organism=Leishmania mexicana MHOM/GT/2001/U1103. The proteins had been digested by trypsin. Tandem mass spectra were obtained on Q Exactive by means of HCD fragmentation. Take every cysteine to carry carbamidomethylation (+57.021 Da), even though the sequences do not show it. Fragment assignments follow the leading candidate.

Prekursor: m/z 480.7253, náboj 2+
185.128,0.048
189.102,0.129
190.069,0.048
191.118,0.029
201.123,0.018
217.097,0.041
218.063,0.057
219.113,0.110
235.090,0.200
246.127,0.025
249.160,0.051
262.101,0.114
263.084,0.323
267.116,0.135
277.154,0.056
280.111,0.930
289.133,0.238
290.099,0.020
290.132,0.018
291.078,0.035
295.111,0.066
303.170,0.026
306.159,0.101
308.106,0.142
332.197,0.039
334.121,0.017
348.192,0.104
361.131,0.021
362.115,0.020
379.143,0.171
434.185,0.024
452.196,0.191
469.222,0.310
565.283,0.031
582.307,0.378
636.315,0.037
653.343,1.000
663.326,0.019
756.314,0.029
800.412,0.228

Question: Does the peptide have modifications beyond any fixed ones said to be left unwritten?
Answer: No modifications to list.

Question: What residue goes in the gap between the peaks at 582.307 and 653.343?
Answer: The difference is 71.036, which corresponds to alanine (A), residue mass 71.037.

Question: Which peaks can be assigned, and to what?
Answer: 653.343 y5; 280.111 a2; 582.307 y4; 469.222 y3; 289.133 y2-NH3; 800.412 y6; 452.196 y3-NH3; 379.143 b3; 308.106 b2; 267.116 internal YM-CO; 219.113 internal FA; 348.192 internal ALY; 306.159 y2; 295.111 internal YM; 277.154 internal LY; 249.160 internal LY-CO; 185.128 internal AL; 332.197 internal FAL; 636.315 y5-NH3; 565.283 y4-NH3; 191.118 internal FA-CO; 361.131 b3-H2O; 290.099 b2-H2O

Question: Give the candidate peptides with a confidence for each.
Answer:
1. CFALYMR [99%]

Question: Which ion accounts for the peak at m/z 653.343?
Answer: The peak at m/z 653.343 is y5: the last 5 residues (ALYMR), charge 1+.

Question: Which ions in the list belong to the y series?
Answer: y2, y3, y4, y5 and y6.

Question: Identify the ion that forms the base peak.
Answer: The ion observed at m/z 653.343 is y5. It represents the last 5 residues (ALYMR), charge 1+.

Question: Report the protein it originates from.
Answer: Putative ribosomal protein L24 (LMXM_36_1070, E9ASM7), residues 40 to 46.